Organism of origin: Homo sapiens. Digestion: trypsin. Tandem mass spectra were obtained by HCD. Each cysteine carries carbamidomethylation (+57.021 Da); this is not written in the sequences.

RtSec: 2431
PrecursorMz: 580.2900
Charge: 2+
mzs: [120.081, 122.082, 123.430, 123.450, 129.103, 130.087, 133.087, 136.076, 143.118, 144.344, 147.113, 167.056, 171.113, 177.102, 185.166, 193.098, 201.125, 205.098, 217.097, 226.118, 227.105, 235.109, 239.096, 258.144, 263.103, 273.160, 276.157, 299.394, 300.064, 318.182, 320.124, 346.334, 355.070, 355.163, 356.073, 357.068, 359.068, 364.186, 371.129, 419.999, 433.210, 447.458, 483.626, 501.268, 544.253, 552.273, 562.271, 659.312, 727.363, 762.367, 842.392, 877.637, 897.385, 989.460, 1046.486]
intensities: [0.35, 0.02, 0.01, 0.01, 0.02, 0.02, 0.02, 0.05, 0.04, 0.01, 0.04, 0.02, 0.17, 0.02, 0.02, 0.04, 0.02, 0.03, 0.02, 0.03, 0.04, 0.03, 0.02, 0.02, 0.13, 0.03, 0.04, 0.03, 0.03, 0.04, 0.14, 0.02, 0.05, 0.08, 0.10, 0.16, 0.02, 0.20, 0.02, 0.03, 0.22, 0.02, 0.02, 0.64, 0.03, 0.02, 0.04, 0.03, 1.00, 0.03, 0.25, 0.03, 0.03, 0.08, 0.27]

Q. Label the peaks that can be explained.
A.
  147.113 y1 +K
  276.157 y2 +E
  501.268 y4 +PQ
  727.363 y6 +PE
  364.186 y6^2+
  842.392 y7 +D
  989.460 y8 +F
  1046.486 y9 +G
  171.113 b2 +IG
  318.182 b3 +F
  433.210 b4 +D
  659.312 b6 +PE
  129.103 y1-H2O
  130.087 y1-NH3
  258.144 y2-H2O
  143.118 a2
  177.102 int GF-CO
  205.098 int GF
  226.118 int PQ
  227.105 int PE
  235.109 int FD-CO
  263.103 int FD
  320.124 int GFD
  355.163 int EPQ
  120.081 immonium F

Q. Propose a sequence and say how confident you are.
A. IGFDPEPQEK
Posterior probability: 0.99

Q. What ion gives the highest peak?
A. Peak at m/z 727.363, assigned y6: the last 6 residues (PEPQEK), charge 1+.

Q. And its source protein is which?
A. Sperm-associated microtubule inner protein 4 (SPMIP4, Q8N865), residues 311 to 320.